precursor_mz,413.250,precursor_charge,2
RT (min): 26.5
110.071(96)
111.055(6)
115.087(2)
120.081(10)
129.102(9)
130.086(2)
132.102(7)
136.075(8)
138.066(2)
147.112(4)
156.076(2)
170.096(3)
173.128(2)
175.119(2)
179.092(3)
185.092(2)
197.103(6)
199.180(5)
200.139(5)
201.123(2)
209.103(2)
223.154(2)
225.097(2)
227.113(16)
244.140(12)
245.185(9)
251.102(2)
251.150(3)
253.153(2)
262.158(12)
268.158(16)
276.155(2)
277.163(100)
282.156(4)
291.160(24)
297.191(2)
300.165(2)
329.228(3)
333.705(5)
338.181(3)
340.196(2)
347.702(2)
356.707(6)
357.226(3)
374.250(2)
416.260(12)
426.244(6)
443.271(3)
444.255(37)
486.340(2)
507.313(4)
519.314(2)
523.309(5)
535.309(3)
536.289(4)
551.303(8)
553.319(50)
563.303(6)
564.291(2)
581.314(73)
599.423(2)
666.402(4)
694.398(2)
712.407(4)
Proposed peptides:
1) SRLSHLI: 90%
PTMs: none | Calculated monoisotopic mass: 824.4868 Da | Bonds covered: 5 of 6 | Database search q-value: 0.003 | Neutral mass: 824.485 Da | Cleavage: one end was not made by the enzyme | Residues whose order the peaks leave open: S1-R2
Peak assignments:
110.071(96) (imm H)
111.055(6) (unassigned)
115.087(2) (unassigned)
120.081(10) (unassigned)
129.102(9) (unassigned)
130.086(2) (unassigned)
132.102(7) (y1)
136.075(8) (unassigned)
138.066(2) (unassigned)
147.112(4) (unassigned)
156.076(2) (unassigned)
170.096(3) (unassigned)
173.128(2) (internal LS-CO)
175.119(2) (unassigned)
179.092(3) (unassigned)
185.092(2) (unassigned)
197.103(6) (internal SH-CO)
199.180(5) (unassigned)
200.139(5) (unassigned)
201.123(2) (internal LS)
209.103(2) (unassigned)
223.154(2) (internal HL-CO)
225.097(2) (internal SH)
227.113(16) (b2-NH3)
244.140(12) (b2)
245.185(9) (y2)
251.102(2) (unassigned)
251.150(3) (internal HL)
253.153(2) (unassigned)
262.158(12) (unassigned)
268.158(16) (unassigned)
276.155(2) (unassigned)
277.163(100) (unassigned)
282.156(4) (b5-H2O++)
291.160(24) (b5++)
297.191(2) (unassigned)
300.165(2) (unassigned)
329.228(3) (a3)
333.705(5) (unassigned)
338.181(3) (internal LSH)
340.196(2) (b3-NH3)
347.702(2) (b6++)
356.707(6) (unassigned)
357.226(3) (b3)
374.250(2) (unassigned)
416.260(12) (a4)
426.244(6) (b4-H2O)
443.271(3) (unassigned)
444.255(37) (b4)
486.340(2) (unassigned)
507.313(4) (unassigned)
519.314(2) (unassigned)
523.309(5) (unassigned)
535.309(3) (unassigned)
536.289(4) (unassigned)
551.303(8) (unassigned)
553.319(50) (a5)
563.303(6) (b5-H2O)
564.291(2) (b5-NH3)
581.314(73) (b5)
599.423(2) (unassigned)
666.402(4) (a6)
694.398(2) (b6)
712.407(4) (unassigned)

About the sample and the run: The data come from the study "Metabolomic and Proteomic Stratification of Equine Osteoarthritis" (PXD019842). Species of origin: Equus caballus. Conditions of this sample: material: synovial fluid; extract: ProteoMiner depleted. Proteins were digested with trypsin. The instrument was Q Exactive.